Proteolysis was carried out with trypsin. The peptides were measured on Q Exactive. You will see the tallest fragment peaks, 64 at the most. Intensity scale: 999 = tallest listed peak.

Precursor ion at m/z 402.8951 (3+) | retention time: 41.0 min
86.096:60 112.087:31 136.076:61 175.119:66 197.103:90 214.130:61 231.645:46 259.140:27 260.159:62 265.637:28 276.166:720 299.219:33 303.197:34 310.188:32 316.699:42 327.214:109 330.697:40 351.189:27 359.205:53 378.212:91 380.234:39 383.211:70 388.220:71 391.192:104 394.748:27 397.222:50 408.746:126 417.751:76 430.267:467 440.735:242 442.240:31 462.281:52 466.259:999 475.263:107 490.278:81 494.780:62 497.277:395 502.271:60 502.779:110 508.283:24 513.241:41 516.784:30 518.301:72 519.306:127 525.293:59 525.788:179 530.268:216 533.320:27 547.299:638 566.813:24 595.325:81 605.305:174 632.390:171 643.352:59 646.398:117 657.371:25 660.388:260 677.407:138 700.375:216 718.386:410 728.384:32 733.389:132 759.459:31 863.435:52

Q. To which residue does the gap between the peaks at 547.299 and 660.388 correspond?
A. The gap equals 113.089 and corresponds to leucine or isoleucine (L/I), which has a residue mass of 113.084.

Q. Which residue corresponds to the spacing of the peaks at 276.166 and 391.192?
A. Delta = 115.026; match: aspartate (D) (residue mass 115.027).

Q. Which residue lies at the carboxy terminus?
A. Arginine (R).

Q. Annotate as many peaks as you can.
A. 175.119 -> y1 +R, 276.166 -> y2 +T, 391.192 -> y3 +D, 359.205 -> y6++ +GLR, 440.735 -> y7++ +Y, 497.277 -> y8++ +L, 214.130 -> b2 +GR, 327.214 -> b3 +L, 490.278 -> b4 +Y, 547.299 -> b5 +G, 660.388 -> b6 +L, 330.697 -> b6++, 408.746 -> b7++ +R, 466.259 -> b8++ +D, 516.784 -> b9++ +T, 259.140 -> y2-NH3, 700.375 -> y6-NH3, 863.435 -> y7-NH3, 566.813 -> y9-NH3++, 197.103 -> b2-NH3, 310.188 -> b3-NH3, 530.268 -> b5-NH3, 265.637 -> b5-NH3++, 643.352 -> b6-NH3, 299.219 -> a3, 462.281 -> a4, 519.306 -> a5, 632.390 -> a6, 397.222 -> prec-NH3+++, 442.240 -> int GLRD, 86.096 -> immonium L/I, 112.087 -> immonium R-NH3, 136.076 -> immonium Y

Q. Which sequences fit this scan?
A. {"GRLYGLRDTR": "99%"}